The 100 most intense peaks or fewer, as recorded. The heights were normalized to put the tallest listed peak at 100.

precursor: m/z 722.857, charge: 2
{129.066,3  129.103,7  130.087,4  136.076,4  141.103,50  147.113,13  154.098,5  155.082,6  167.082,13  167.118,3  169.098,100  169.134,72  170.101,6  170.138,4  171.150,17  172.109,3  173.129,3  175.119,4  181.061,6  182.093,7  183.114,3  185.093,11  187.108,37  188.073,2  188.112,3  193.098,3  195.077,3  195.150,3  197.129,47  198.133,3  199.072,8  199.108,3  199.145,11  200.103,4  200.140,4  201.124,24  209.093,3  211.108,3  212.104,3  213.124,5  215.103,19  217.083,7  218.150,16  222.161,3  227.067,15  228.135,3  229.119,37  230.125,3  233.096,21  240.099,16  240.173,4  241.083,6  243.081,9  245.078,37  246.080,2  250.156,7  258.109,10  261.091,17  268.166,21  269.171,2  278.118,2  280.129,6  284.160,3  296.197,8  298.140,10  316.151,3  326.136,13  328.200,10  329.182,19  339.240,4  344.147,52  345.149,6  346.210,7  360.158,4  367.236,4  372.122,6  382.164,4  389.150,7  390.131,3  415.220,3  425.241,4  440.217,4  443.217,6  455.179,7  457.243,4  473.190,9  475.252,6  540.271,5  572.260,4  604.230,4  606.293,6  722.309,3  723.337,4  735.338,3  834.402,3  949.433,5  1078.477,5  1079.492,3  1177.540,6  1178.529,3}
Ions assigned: 129.103 [y1-H2O+]; 130.087 [y1-NH3+]; 141.103 [a2+]; 147.113 [y1+]; 169.098 [b2+]; 170.101 [b2+ isotope]; 200.140 [y2-H2O+]; 201.124 [y2-NH3+]; 218.150 [y2+]; 240.173 [a3+]; 250.156 [b3-H2O+]; 268.166 [b3+]; 269.171 [b3+ isotope]; 296.197 [PVV internal]; 326.136 [VED-H2O internal]; 328.200 [y3-H2O+]; 329.182 [y3-NH3+]; 339.240 [a4+]; 344.147 [VED internal]; 345.149 [VED internal isotope]; 346.210 [y3+]; 360.158 [VEM internal]; 367.236 [b4+]; 372.122 [EME-H2O internal]; 389.150 [MEQ internal]; 390.131 [EME internal]; 425.241 [PVVE internal]; 443.217 [VVED internal]; 457.243 [y4-H2O+]; 473.190 [EDVE internal]; 475.252 [y4+]; 540.271 [PVVED internal]; 606.293 [y5+]; 735.338 [y6+]; 834.402 [y7+]; 949.433 [y8+]; 1078.477 [y9+]; 1177.540 [y10+]
Candidate sequences: {"APVVEDVEMEQAK": "high, 99%"}
Modified residues: none
Molecular formula: C61H101N15O23S
Matched intensity: 45%
Cleavages seen: 11 of 12
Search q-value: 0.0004
Observed mass: 1443.699 Da
Residues whose order the peaks leave open: A1-P2

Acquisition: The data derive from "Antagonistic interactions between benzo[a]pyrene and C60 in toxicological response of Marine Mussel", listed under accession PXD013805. In terms of species, the sample is from Mytilus galloprovincialis. Sample conditions: material: digestive gland. The digesting enzyme was trypsin. The instrument used was LTQ Orbitrap Velos.